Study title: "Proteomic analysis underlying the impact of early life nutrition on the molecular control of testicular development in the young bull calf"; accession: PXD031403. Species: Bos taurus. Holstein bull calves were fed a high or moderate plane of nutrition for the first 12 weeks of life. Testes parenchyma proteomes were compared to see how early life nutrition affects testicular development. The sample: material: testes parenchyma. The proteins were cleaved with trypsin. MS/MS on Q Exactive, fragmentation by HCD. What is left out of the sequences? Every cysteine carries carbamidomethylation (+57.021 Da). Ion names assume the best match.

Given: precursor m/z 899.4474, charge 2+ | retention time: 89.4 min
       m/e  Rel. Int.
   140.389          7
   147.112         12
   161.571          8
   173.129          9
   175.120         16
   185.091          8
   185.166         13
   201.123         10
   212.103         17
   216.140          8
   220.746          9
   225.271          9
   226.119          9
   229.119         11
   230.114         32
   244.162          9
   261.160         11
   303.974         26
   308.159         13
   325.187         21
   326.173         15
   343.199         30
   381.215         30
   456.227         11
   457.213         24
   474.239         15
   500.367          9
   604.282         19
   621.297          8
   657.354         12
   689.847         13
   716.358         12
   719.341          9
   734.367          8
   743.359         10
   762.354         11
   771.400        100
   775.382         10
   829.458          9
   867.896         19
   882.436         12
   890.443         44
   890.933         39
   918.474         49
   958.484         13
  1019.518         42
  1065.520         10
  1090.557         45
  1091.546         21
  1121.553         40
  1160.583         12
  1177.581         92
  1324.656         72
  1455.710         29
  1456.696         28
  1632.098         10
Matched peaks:
mz,ion
175.12,y1
771.40,y6
918.47,y7
1019.52,y8
1090.56,y9
1177.58,y10
1324.66,y11
1455.71,y12
230.11,b2
343.20,b3
474.24,b4
719.34,y12-H2O 2+
212.10,b2-H2O
325.19,b3-H2O
326.17,b3-NH3
456.23,b4-H2O
457.21,b4-NH3
604.28,b5-NH3
762.35,b7-NH3
890.44,precursor-H2O 2+
890.93,precursor-NH3 2+
Likeliest peptide: QTLMFSATFPEEIQR (confidence 0.99)
Mods: none
Molecular formula: C80H124N20O25S
Precursor mass error: +2.0 ppm
Intensity explained: 62%
Bond coverage: 9 of 14
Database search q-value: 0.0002
Residues the ladder does not order: Q1-T2, P10-Q14